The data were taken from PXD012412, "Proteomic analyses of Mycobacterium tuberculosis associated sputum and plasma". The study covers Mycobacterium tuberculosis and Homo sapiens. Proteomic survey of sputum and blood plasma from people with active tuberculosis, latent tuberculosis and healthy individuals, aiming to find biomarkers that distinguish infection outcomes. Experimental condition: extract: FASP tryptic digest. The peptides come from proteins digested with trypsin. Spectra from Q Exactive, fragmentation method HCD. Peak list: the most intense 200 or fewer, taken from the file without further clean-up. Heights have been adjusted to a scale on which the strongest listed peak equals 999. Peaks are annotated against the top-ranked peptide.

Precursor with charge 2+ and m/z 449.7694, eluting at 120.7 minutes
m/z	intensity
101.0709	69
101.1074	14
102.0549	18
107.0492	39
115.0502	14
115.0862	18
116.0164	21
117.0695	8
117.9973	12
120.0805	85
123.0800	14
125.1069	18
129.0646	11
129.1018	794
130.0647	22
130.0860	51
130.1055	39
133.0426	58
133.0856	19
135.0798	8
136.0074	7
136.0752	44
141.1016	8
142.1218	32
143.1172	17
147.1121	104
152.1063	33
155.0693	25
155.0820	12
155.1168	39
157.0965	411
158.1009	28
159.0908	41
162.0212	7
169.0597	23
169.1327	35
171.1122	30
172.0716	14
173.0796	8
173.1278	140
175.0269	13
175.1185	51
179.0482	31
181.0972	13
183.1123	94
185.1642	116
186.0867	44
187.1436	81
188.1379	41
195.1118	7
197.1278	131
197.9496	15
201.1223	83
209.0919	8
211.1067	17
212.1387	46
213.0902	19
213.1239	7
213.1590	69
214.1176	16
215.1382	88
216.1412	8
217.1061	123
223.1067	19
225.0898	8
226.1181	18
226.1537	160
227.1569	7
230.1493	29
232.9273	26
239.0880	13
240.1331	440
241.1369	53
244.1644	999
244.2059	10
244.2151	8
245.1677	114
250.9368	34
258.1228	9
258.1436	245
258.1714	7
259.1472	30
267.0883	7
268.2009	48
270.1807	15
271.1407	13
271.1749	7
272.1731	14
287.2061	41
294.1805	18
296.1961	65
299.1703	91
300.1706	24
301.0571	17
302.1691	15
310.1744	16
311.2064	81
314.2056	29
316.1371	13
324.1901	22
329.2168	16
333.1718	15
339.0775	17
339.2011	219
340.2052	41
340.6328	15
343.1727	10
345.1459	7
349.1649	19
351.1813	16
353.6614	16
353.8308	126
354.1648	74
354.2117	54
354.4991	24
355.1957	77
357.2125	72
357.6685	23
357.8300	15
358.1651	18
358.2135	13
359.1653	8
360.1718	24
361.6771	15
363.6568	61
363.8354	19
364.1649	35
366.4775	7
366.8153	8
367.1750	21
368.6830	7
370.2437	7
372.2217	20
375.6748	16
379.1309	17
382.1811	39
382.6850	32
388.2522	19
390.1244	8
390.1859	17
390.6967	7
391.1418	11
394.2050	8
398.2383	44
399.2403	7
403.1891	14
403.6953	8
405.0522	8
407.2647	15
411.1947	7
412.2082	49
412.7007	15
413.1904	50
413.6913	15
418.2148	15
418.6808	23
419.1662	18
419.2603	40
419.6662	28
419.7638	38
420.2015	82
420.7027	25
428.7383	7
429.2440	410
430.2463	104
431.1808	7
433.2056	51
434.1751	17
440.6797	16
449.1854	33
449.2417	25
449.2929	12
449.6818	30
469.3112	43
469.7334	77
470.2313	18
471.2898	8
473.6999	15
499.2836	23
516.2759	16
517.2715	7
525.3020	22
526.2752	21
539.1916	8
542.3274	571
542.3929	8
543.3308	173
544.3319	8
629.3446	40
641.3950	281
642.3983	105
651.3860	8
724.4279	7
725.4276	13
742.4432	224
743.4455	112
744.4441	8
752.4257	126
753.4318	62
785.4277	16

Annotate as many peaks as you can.
ion	m/z
y1 +K	147.1121
y2 +P	244.1644
y3 +Q	372.2217
y4 +G	429.2440
y5 +L	542.3274
y6 +V	641.3950
y7 +T	742.4432
b1 +[Carbamidomethyl]-V	157.0965
b2 +T	258.1436
b3 +V	357.2125
b7	752.4257
y1-NH3	130.0860
y2-H2O	226.1537
y3-H2O	354.2117
y3-NH3	355.1957
y5-NH3	525.3020
y7-H2O	724.4279
b2-H2O	240.1331
b3-H2O	339.2011
a1	129.1018
a2	230.1493
a3	329.2168
int. LG-CO	143.1172
int. LG	171.1122
int. TV-CO	173.1278
int. TV-H2O	183.1123
int. VL-CO	185.1642
int. GQ	186.0867
int. TV	201.1223
int. VL	213.1590
int. QP	226.1181
int. VLG	270.1807
int. TVL-H2O	296.1961
int. LGQ	299.1703
int. TVL	314.2056
int. VLGQ	398.2383
imm Q	101.0709
imm K	101.1074
a1 isotope	130.1055
b1 isotope	158.1009
y2-H2O isotope	227.1569
b2-H2O isotope	241.1369
y2 isotope	245.1677
b2 isotope	259.1472
int. LGQ isotope	300.1706
b3-H2O isotope	340.2052
int. VLGQ isotope	399.2403
y4 isotope	430.2463
y5 isotope	543.3308
y5 2nd isotope	544.3319
y6 isotope	642.3983
y7 isotope	743.4455
y7 2nd isotope	744.4441
b7 isotope	753.4318

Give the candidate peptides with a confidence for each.
[Carbamidomethyl]-VTVLGQPK
Probability correct: 0.90
Close rivals: -